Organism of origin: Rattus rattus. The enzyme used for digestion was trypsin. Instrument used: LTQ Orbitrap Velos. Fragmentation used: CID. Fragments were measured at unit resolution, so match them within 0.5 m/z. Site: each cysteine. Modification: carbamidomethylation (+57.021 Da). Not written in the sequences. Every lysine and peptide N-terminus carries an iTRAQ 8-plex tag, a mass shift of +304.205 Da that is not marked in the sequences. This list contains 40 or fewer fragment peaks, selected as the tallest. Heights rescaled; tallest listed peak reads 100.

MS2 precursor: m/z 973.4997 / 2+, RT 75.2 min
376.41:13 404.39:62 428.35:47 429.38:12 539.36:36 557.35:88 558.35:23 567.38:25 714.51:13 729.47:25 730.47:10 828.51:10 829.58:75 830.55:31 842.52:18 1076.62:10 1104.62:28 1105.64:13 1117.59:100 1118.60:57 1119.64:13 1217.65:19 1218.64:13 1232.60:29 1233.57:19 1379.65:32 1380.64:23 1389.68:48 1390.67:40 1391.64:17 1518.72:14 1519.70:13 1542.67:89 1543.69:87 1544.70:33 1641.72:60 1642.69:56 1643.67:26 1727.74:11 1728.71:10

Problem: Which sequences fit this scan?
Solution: VYFDFQIGDEPVGR
P(correct): 99%

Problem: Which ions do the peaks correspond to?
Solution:
428.35 → y4
557.35 → y5
729.47 → y7
842.52 → y8
1117.59 → y10
1232.60 → y11
1379.65 → y12
1542.67 → y13
404.39 → b1
567.38 → b2
714.51 → b3
829.58 → b4
1104.62 → b6
1217.65 → b7
1389.68 → b9
1518.72 → b10
376.41 → a1
539.36 → a2
1076.62 → a6
429.38 → y4 M+1
558.35 → y5 M+1
730.47 → y7 M+1
830.55 → b4 M+1
1105.64 → b6 M+1
1118.60 → y10 M+1
1218.64 → b7 M+1
1233.57 → y11 M+1
1380.64 → y12 M+1
1390.67 → b9 M+1
1519.70 → b10 M+1
1543.69 → y13 M+1

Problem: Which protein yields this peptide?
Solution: Peptidyl-prolyl cis-trans isomerase B (Ppib, P24368, Rattus norvegicus), residues 46 to 59.